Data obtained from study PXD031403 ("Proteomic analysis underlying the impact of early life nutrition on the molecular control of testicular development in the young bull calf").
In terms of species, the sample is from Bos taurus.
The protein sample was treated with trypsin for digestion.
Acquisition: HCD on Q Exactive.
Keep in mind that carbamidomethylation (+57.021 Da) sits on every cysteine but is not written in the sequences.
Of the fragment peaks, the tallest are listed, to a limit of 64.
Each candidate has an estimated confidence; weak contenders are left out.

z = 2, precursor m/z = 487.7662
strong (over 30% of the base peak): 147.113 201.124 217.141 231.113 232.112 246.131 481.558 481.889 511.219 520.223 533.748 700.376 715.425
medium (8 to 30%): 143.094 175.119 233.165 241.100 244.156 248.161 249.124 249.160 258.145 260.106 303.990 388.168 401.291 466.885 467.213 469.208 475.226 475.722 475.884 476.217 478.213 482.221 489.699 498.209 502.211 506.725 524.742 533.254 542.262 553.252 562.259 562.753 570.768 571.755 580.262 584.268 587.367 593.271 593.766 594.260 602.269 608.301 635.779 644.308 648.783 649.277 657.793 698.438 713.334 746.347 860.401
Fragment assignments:
- y1, 175.119
- a2, 232.112
- b2, 260.106
- b3, 388.168
- y3, 401.291
- y4, 587.367
- y5, 715.425
Likeliest peptide: CVQWLLR
Posterior probability: 0.90
Chemical formula: C44H71N13O10S | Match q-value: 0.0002 | Measured neutral mass: 973.518 Da | Order not fixed by the main ion series: C1-V2